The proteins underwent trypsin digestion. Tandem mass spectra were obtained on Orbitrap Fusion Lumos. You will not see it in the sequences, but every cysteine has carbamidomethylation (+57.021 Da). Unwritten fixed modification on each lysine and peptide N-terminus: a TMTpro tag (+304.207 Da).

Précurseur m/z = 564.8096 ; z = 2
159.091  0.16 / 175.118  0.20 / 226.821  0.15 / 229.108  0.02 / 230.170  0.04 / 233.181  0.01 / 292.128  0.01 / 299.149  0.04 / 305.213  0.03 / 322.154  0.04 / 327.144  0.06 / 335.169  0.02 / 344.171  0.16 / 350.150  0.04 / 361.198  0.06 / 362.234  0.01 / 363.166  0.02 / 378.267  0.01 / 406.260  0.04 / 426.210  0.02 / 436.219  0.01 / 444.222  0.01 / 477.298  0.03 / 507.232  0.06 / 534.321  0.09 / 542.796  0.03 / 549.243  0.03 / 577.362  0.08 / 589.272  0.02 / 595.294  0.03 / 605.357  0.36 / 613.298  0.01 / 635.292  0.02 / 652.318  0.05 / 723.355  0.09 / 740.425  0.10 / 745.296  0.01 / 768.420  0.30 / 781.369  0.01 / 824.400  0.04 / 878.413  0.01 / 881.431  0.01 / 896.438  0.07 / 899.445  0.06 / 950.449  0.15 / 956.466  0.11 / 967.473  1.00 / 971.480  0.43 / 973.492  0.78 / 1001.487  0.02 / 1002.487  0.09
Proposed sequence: TAGAYWR (0.99)
Mods: only the fixed ones | Molecular formula: C46[13C]7H78N12[15N]2O13 | Theoretical neutral mass: 1127.6048 Da | Mass error: -0.2 ppm | Share of listed intensity explained: 36% | Bonds covered: 6 of 6 | Residues whose order the peaks leave open: none
Explained peaks: 175.12 [y1]; 361.20 [y2]; 595.29 [y4]; 652.32 [y5]; 723.36 [y6]; 406.26 [b1]; 477.30 [b2]; 534.32 [b3]; 605.36 [b4]; 768.42 [b5]; 344.17 [y2-NH3]; 507.23 [y3-NH3]; 635.29 [y5-NH3]; 378.27 [a1]; 577.36 [a4]; 740.43 [a5]; 292.13 [int GAY]; 363.17 [int AGAY]; 159.09 [imm W]; 305.21 [tag ion]